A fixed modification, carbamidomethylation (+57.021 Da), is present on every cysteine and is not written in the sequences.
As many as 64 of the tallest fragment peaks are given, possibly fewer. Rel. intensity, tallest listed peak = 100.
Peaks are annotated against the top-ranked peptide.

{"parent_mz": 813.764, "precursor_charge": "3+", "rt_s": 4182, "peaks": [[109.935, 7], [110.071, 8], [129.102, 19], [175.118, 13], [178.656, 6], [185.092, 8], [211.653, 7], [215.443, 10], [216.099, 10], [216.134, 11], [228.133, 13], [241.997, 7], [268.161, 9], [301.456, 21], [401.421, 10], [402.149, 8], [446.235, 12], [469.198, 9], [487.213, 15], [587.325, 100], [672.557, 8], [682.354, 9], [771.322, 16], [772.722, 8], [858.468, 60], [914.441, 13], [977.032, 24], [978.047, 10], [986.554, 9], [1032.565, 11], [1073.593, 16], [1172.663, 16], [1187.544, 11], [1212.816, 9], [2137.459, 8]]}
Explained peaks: 175.118 -> y1 +R | 446.235 -> y4 +PSS | 858.468 -> y8 | 986.554 -> y9 +K | 1073.593 -> y10 +S | 1172.663 -> y11 +V | 977.032 -> y20++ | 185.092 -> b2 +SP | 487.213 -> b5 +SSQ | 469.198 -> b5-H2O | 228.133 -> int(GAV)
Top candidate: SPSSQPAVSQAGAVVSKPTTLPSSR
How sure: 0.90
Mods: none
Theoretical neutral mass: 2438.2765 Da
Matched intensity: 37%
Cleavages seen: 8 of 24
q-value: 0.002
Observed mass: 2438.270 Da
Stretches of unproven order: S1-P2, S3-Q5, P6-V14, P18-L21, P22-S24

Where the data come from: The sample is from Sus scrofa domesticus. Digestion protease: trypsin. Note that the data were acquired on Q Exactive HF with HCD fragmentation.